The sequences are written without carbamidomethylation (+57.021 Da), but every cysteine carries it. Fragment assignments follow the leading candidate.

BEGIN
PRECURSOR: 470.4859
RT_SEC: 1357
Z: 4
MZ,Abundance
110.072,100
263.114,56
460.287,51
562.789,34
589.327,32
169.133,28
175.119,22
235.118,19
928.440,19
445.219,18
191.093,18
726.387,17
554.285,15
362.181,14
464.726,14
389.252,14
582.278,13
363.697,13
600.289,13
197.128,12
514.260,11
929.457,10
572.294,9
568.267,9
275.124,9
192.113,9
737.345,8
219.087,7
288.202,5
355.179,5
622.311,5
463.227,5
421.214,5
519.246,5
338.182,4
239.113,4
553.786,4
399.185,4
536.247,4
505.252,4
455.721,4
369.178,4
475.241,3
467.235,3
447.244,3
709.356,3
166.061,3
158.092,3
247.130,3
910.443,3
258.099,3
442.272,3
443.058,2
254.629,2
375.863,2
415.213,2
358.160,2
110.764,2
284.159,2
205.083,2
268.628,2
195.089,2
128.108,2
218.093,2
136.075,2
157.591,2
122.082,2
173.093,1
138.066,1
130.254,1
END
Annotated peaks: imm H = 110.072, b2-H2O = 263.114, y4 = 460.287, y10++ = 562.789, y5 = 589.327, int. PV-CO = 169.133, y1 = 175.119, int. HP = 235.118, y8 = 928.440, y6 = 726.387, b3-H2O = 362.181, y8++ = 464.726, y3 = 389.252, y6++ = 363.697, b5-H2O = 600.289, int. PV = 197.128, y9++ = 514.260, y5-NH3 = 572.294, b10-H2O++ = 568.267, int. HH = 275.124, b6-H2O = 737.345, y2 = 288.202, y6-NH3++ = 355.179, y11-H2O++ = 622.311, b4-H2O = 463.227, y7++ = 421.214, int. HVT = 338.182, int. TH = 239.113, y10-H2O++ = 553.786, int. PVSD = 399.185, int. PVSDH = 536.247, y9-H2O++ = 505.252, y8-H2O++ = 455.721, b6-H2O++ = 369.178, int. HVTH = 475.241, b8-H2O++ = 467.235, y6-NH3 = 709.356, y1-NH3 = 158.092, int. HH-CO = 247.130, y8-H2O = 910.443, y4-H2O = 442.272, int. PVS = 284.159, int. AT = 173.093
ID: [Acetyl]-THVTHHPVSDHEATLR
Probability: 0.99
Modifications: acetylation on the N-terminus
Molecular formula: C80H123N27O26
Theoretical neutral mass: 1877.9133 Da
Error: +0.7 ppm
Share of listed intensity explained: 81%
Bonds covered: 10 of 15
Precursor neutral mass: 1877.914 Da

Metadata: Species of origin: Homo sapiens. Frag. method: HCD.